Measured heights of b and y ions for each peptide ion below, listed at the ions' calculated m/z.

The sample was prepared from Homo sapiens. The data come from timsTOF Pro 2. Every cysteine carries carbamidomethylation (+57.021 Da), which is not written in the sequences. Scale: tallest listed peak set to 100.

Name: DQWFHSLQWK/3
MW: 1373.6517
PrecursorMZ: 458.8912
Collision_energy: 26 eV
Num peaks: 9
333.19 67 y2
399.72 100 y6^2+
461.25 56 y3
473.25 65 y7^2+
566.29 62 y8^2+
574.33 35 y4
661.37 38 y5
798.43 36 y6
945.49 34 y7

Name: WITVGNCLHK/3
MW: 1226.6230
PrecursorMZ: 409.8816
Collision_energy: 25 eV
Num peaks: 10
284.17 70 y2
397.26 29 y3
401.22 32 b3
414.21 53 y7^2+
464.74 57 y8^2+
557.29 55 y4
671.33 42 y5
728.35 65 y6
827.42 100 y7
928.47 55 y8

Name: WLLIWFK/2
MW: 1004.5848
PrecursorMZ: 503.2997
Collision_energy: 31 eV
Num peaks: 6
300.17 100 b2
413.25 74 b3
480.26 34 y3
593.34 92 y4
706.43 85 y5
819.51 74 y6

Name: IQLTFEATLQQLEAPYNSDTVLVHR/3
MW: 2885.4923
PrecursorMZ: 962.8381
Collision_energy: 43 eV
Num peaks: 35
242.15 76 b2
312.18 100 y2
355.23 70 b3
362.73 82 y6^2+
456.28 51 b4
520.78 77 y9^2+
524.33 15 y4
603.35 37 b5
623.40 38 y5
650.84 82 y11^2+
686.35 80 y12^2+
724.45 71 y6
732.39 62 b6
750.88 73 y13^2+
803.43 42 b7
807.42 33 y14^2+
839.47 34 y7
871.45 71 y15^2+
904.48 33 b8
926.51 79 y8
935.48 100 y16^2+
992.02 69 y17^2+
1040.55 65 y9
1042.54 66 y18^2+
1078.06 78 y19^2+
1142.58 97 y20^2+
1145.62 18 b10
1203.61 8 y10
1216.12 97 y21^2+
1266.64 75 y22^2+
1300.66 55 y11
1323.18 81 y23^2+
1356.70 8 b24^2+
1371.70 27 y12
1386.76 49 b12

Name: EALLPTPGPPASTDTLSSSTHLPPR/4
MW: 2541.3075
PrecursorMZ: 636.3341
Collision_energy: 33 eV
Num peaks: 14
272.17 32 y2
314.17 57 b3
369.22 39 y3
655.84 70 y12^2+
706.36 86 y13^2+
722.41 7 b7
959.49 54 y19^2+
981.51 83 y9
1010.01 41 y20^2+
1031.01 100 b21^2+
1058.54 49 y21^2+
1087.55 91 b22^2+
1347.68 32 b14
1448.73 23 b15

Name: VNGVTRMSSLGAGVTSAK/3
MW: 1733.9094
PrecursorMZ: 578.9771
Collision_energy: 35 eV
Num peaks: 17
218.15 76 y2
370.21 61 b4
402.23 79 y9^2+
466.73 55 b9^2+
489.27 70 y11^2+
615.82 15 b13^2+
627.36 72 b6
632.84 100 y13^2+
633.36 47 y7
683.36 36 y14^2+
759.39 29 b16^2+
761.41 86 y16^2+
818.43 32 y17^2+
845.43 44 b8
932.46 55 b9
977.53 38 y11
1045.55 27 b10

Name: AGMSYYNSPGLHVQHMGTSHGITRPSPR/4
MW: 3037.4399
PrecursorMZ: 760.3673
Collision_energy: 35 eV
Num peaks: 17
347.14 85 b4
456.26 62 y4
510.20 91 b5
554.30 85 y10^2+
604.83 82 y11^2+
673.27 91 b6
698.86 100 y13^2+
787.31 67 b7
831.42 65 y15^2+
880.95 75 y16^2+
887.40 34 b16^2+
949.48 52 y17^2+
1083.06 96 y20^2+
1107.60 24 y10
1126.58 81 y21^2+
1265.13 39 y23^2+
1484.21 8 y27^2+

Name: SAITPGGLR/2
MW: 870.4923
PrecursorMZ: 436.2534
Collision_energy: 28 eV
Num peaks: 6
373.21 34 b4
402.25 100 y4
499.30 61 y5
600.35 71 y6
713.43 24 y7
784.47 8 y8

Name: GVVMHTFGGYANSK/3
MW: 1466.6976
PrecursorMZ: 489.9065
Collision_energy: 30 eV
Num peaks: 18
157.10 4 b2
234.14 41 y2
348.19 10 y3
415.20 39 b8^2+
419.22 65 y4
524.26 28 b5
541.26 100 y10^2+
582.29 51 y5
606.78 46 y11^2+
625.31 56 b6
639.31 48 y6
656.31 88 y12^2+
696.33 37 y7
829.40 4 b8
843.40 76 y8
886.42 22 b9
944.45 72 y9
1081.51 23 y10